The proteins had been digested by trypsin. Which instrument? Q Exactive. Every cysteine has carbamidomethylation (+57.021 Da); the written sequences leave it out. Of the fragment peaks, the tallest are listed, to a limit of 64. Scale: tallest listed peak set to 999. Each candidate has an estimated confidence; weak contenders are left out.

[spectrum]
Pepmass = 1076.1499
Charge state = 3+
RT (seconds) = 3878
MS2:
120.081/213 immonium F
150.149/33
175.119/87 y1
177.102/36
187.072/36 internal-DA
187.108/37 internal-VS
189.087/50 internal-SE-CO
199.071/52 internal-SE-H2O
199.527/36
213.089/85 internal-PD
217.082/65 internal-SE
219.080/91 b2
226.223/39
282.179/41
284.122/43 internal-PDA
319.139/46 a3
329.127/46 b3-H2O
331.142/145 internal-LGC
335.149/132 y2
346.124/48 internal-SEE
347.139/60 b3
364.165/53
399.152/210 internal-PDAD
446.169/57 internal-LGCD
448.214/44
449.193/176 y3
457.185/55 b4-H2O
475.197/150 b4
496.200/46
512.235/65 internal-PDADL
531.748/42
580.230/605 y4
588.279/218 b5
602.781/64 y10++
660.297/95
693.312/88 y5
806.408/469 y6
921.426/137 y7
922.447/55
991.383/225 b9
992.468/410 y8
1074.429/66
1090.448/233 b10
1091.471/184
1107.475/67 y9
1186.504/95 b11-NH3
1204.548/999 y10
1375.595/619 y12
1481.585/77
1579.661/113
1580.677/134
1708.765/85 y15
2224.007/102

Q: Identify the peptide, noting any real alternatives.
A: M[+15.9949]AQQLGCDAVIVSEEGFGNPDADLIMNCR
Confidence: 0.99

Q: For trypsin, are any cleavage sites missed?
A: Zero missed sites.